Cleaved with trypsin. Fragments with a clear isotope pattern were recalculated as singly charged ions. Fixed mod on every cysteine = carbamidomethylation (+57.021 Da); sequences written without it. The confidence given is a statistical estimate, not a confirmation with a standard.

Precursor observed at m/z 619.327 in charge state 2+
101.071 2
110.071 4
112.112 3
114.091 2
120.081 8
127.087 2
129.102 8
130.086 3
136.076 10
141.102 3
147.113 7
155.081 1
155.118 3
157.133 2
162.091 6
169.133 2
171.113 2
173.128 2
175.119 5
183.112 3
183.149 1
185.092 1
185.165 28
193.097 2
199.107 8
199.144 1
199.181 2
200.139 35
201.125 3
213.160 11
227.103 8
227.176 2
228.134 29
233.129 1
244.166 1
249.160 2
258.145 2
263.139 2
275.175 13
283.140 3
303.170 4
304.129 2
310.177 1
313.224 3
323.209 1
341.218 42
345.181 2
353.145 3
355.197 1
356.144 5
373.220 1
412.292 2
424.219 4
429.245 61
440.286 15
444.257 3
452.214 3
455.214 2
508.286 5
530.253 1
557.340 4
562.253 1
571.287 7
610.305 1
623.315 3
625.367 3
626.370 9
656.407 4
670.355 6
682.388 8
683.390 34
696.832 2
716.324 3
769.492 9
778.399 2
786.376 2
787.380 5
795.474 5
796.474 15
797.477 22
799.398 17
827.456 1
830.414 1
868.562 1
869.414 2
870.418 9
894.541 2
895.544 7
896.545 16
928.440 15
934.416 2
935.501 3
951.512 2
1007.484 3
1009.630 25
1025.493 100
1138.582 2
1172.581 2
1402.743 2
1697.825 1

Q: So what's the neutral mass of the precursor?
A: From (m/z − 1.00728) × 2 we get 1236.639 Da.

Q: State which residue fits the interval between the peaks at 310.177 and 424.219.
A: Peak-to-peak difference 114.042; matches asparagine (N), residue mass 114.043.

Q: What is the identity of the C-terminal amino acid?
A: K, lysine.

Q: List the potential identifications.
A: VLPEEVFNYK [very strong, 99%]

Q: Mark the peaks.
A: 120.081 -> immonium F, 129.102 -> y1-H2O, 130.086 -> y1-NH3, 136.076 -> immonium Y, 147.113 -> y1, 185.165 -> a2, 213.160 -> b2, 310.177 -> y2, 356.144 -> internal PEE, 424.219 -> y3, 455.214 -> internal PEEV, 571.287 -> y4, 670.355 -> y5, 716.324 -> internal PEEVFN, 799.398 -> y6, 928.440 -> y7, 1007.484 -> y8-H2O, 1025.493 -> y8, 1138.582 -> y9

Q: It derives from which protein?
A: Transportin-3 isoform X1 (LOC104248310, A0A1U7YUG3, Nicotiana sylvestris), residues 150 to 159; it is shared, with other genes numbering 2.

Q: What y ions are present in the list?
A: y1, y2, y3, y4, y5, y6, y7, y8 and y9.

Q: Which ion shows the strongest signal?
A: m/z 1025.493 is y8: the last 8 residues (PEEVFNYK), charge 1+.